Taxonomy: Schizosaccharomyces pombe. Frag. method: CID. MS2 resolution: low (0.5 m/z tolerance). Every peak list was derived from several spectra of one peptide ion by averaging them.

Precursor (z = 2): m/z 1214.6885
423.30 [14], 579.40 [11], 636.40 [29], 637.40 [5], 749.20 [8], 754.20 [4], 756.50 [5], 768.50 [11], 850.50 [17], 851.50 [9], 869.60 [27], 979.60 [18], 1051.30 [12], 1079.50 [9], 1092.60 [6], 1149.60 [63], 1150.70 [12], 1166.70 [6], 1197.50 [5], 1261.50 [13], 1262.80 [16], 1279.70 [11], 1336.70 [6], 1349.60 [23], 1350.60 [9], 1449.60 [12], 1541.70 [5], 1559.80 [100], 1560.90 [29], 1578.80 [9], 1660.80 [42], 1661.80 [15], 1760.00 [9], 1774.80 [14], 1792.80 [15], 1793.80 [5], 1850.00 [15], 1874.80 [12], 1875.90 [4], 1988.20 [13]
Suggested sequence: DLVLLDVTPLSLGIETLGGVFTR - 99%
Modifications: none; Calculated monoisotopic mass: 2427.3625 Da; Explained intensity: 86%; Bond coverage: 15 of 22; Protein: Iron-sulfur cluster biogenesis chaperone, mitochondrial (ssc1, P22774); Taxon: Schizosaccharomyces pombe
Peak annotations: y5 = 579.40; y6 = 636.40; y7 = 749.20; y8 = 850.50; y9 = 979.60; y10 = 1092.60; y11 = 1149.60; y12 = 1262.80; y13 = 1349.60; y15 = 1559.80; y16 = 1660.80; y17 = 1760.00; y18 = 1874.80; y19 = 1988.20; y20²⁺ = 1051.30; b7 = 768.50; b8 = 869.60; b10 = 1079.50; b11 = 1166.70; b12 = 1279.70; b13 = 1336.70; b15 = 1578.80; b17 = 1792.80; b18 = 1850.00; y15-H2O = 1541.70; y3 or b4-H2O = 423.30; y6 isotope = 637.40; y11 isotope = 1150.70; y13 isotope = 1350.60; y16 isotope = 1661.80; b17 isotope = 1793.80; y18 isotope = 1875.90